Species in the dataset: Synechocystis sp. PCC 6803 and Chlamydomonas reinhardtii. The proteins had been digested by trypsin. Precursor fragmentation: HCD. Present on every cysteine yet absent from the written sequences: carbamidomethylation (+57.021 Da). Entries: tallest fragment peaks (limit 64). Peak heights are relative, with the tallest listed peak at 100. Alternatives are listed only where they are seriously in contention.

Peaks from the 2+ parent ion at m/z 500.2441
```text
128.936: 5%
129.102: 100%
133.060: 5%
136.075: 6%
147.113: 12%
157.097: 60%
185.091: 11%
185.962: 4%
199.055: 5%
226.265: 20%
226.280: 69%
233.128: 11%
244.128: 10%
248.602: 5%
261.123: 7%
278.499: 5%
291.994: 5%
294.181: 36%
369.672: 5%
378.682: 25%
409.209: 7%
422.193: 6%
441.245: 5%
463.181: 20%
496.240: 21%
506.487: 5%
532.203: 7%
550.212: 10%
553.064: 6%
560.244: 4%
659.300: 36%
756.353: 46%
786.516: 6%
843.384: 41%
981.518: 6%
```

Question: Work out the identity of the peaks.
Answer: {"129.102": "a2", "136.075": "Y immonium", "147.113": "y1", "157.097": "b2", "185.091": "internal-SP", "233.128": "internal-PY-CO", "244.128": "b3", "261.123": "internal-PY", "294.181": "y2", "369.672": "y6-H2O 2+", "378.682": "y6 2+", "409.209": "y3", "422.193": "y7 2+", "463.181": "internal-PYSD", "496.240": "y4", "659.300": "y5", "756.353": "y6", "843.384": "y7"}

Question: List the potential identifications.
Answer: GVSPYSDFK (very strong)

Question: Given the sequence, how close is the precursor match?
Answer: The deviation from the calculated m/z of 500.2427 is +2.7 ppm.

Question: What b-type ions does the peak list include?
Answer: b2 and b3.

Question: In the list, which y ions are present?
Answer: y1, y2, y3, y4, y5, y6 and y7.

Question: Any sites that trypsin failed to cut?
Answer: Zero missed sites.